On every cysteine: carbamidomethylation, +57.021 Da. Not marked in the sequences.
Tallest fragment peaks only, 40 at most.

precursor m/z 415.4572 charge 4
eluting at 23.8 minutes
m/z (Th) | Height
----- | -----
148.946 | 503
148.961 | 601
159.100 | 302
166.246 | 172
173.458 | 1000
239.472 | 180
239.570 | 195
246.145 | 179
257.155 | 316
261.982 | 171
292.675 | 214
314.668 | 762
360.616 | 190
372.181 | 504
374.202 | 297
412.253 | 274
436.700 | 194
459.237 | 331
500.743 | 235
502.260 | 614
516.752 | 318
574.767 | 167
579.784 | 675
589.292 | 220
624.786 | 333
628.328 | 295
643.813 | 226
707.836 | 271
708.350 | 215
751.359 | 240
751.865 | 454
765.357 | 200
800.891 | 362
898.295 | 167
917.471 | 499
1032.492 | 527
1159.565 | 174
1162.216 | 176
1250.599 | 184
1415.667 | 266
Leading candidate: LDQAGSAKEDDTRPR (almost certain, 99%)
Chemical formula: C66H111N23O27 | Calculated mass: 1657.8020 Da | Mass error: -1.4 ppm | Intensity explained: 60% | Backbone bonds with an ion: 12 of 14 | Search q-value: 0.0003 | Observed mass: 1657.800 Da | Residues the ladder does not order: A4-G5, R13-P14
Annotation: z5++ (314.668) | z10++ (579.784) | c5 (502.260) | c10 (1032.492) | z6++ (372.181) | c9 (917.471) | c12++ (624.786) | c9++ (459.237) | c10++ (516.752) | z4++ (257.155) | z1 (159.100) | c3 (374.202) | z5 (628.328) | z3 (412.253) | z13++ (707.836) | c14++ (751.359) | z8++ (500.743) | z12++ (643.813) | c6 (589.292) | z14++ (765.357) | z7++ (436.700) | c2 (246.145) | z10+H (1159.565)

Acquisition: The sample was prepared from Mus musculus. Sample conditions: run type: fraction series; strain: C57BL/6; material: hippocampus; extract: synaptosome fraction; treatment: DSSO cross-linking; fraction: SCX fraction 17. For digestion, trypsin was used. Precursors were fragmented using ETD; instrument: LTQ Orbitrap Elite.